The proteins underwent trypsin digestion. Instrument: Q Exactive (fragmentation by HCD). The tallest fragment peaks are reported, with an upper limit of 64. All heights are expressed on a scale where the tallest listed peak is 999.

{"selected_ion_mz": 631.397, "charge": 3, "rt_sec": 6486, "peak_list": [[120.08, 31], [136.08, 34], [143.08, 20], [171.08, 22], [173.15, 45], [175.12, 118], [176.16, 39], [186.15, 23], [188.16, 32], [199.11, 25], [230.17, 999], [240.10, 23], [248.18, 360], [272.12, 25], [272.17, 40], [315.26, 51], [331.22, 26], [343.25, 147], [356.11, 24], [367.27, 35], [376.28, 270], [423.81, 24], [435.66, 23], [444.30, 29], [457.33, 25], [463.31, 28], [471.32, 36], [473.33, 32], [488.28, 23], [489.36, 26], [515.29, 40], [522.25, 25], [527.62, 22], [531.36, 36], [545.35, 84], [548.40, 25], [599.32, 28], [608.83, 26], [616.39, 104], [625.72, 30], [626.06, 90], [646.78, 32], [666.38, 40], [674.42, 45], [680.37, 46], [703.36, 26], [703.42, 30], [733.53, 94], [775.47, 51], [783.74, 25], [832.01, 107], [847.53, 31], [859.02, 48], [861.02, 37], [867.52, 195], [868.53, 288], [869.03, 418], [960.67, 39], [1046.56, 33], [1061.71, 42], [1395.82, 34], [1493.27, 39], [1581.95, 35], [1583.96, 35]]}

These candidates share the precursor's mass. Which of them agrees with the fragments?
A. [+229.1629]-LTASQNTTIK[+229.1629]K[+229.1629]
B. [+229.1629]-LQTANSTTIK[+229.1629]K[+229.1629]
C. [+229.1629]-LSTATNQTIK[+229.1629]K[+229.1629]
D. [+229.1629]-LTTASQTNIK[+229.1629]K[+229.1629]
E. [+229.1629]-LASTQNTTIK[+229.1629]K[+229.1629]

Answer D: [+229.1629]-LTTASQTNIK[+229.1629]K[+229.1629]. Match counts for b and y ions: 8 for A, 8 for B, 8 for C, 15 for D and 7 for E.

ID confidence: very high
Ions assigned:
  230.17 intact tag
  376.28 y1
  343.25 b1
  616.39 b4
  733.53 y2
  545.35 b3
  775.47 y10++
  315.26 a1
  674.42 y8++
  1061.71 y5
  960.67 y4
  531.36 y5++
  367.27 y2++
  1046.56 b8
  703.42 b5
  625.72 p-NH3+++
  444.30 b2
  423.81 y3++